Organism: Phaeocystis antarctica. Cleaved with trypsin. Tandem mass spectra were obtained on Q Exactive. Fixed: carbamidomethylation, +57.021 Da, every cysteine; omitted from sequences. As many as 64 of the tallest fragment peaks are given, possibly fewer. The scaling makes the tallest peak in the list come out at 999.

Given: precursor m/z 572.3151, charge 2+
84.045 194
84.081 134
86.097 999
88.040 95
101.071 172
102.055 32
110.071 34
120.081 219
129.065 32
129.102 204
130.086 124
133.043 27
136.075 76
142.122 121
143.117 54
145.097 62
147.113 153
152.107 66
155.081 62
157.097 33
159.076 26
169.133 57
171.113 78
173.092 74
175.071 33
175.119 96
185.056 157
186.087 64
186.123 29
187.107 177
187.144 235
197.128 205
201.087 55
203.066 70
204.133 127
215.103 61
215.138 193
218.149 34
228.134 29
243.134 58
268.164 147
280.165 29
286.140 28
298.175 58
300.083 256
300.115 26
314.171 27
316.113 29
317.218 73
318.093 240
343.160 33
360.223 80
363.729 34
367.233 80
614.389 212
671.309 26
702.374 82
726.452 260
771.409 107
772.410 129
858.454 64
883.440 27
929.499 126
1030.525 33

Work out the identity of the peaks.
y1 +K = 147.113, y2 +G = 204.133, y3 +L = 317.218, y6 +PSL = 614.389, y8 +ED = 858.454, y9 +A = 929.499, y10 +T = 1030.525, b2 +LT = 215.138, y1-18 = 129.102, y1-17 = 130.086, y2-18 = 186.123, y2-17 = 187.107, b2-18 = 197.128, b3-18 = 268.164, a2 = 187.144, internal LG-28 = 143.117, internal TA-28 = 145.097, internal TA-18 = 155.081, internal LG = 171.113, internal TA = 173.092, internal AE = 201.087, internal PSL-18 = 280.165, internal PSL = 298.175, internal AED = 316.113, immonium E-18 = 84.045, immonium K-17 = 84.081, immonium L/I = 86.097, immonium D = 88.040, immonium E = 102.055

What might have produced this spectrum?
LTAEDPSLLGK
How sure: firm, 99%

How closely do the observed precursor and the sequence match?
That is an error of -2.3 ppm, since the calculated m/z is 572.3164.